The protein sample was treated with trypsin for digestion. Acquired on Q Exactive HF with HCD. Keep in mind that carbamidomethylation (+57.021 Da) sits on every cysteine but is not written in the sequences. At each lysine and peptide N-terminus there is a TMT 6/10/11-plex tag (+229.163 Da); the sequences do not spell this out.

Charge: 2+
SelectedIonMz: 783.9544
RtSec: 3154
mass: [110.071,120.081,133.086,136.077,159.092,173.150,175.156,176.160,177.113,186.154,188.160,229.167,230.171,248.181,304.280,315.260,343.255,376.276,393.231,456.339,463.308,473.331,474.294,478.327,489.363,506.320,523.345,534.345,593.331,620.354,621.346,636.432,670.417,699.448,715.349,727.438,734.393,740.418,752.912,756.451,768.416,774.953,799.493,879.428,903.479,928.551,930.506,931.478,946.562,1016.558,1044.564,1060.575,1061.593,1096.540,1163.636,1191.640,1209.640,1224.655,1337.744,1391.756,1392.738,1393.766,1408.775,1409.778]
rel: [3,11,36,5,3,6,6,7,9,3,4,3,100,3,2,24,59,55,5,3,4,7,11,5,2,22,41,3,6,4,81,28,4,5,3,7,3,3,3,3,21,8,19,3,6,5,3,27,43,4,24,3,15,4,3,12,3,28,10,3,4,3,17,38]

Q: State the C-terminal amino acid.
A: K, that is, lysine.

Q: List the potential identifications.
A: LYDFYLFK
Assignment confidence: 99%

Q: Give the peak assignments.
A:
120.081  F immonium
136.077  Y immonium
230.171  whole tag
315.260  a_1
343.255  b_1
376.276  y_1
478.327  a_2
506.320  b_2
523.345  y_2
621.346  b_3
636.432  y_3
740.418  a_4
768.416  b_4
774.953  parent-H2O^2+
799.493  y_4
903.479  a_5
931.478  b_5
946.562  y_5
1044.564  b_6
1061.593  y_6
1163.636  a_7
1191.640  b_7
1224.655  y_7

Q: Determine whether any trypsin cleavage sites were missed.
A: None present.

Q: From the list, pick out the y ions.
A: y1, y2, y3, y4, y5, y6 and y7.